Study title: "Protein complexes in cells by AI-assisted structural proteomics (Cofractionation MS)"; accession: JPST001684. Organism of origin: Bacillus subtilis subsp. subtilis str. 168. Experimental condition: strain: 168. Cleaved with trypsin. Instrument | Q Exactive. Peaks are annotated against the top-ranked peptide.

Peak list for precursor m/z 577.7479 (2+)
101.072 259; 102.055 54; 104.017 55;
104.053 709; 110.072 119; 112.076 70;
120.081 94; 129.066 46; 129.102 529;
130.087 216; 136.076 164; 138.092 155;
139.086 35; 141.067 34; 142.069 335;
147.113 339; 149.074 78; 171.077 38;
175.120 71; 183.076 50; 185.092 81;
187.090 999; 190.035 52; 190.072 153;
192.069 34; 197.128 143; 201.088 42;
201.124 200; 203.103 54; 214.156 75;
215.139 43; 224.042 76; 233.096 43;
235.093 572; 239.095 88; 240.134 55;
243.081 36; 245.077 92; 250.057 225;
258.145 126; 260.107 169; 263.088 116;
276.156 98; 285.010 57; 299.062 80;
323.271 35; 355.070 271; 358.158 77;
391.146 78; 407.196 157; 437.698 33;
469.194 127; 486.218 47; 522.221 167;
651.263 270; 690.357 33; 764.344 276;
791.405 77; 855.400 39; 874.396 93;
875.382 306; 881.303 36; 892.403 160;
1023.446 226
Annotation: 101.072 = immonium Q | 102.055 = immonium E | 104.053 = immonium M | 129.102 = y1-H2O | 130.087 = y1-NH3 | 147.113 = y1 | 235.093 = a2 | 245.077 = b2-H2O | 258.145 = y2-H2O | 260.107 = int MQ | 263.088 = b2 | 276.156 = y2 | 358.158 = int IED | 391.146 = b3 | 407.196 = y3 | 437.698 = y7-H2O²⁺ | 486.218 = b4-H2O | 522.221 = y4 | 651.263 = y5 | 764.344 = y6 | 874.396 = y7-H2O | 875.382 = y7-NH3 | 892.403 = y7 | 1023.446 = y8
Hits: {"MMQIEDMEK": "99%"}
Modified residues: none | Molecular formula: C46H79N11O17S3 | Precursor mass error: -0.4 ppm | Explained intensity: 53% | Backbone bonds with an ion: 8 of 8 | Protein match: Transcriptional activator RocR (rocR, P38022) | Protein's organism: Bacillus subtilis | Order not fixed by the main ion series: none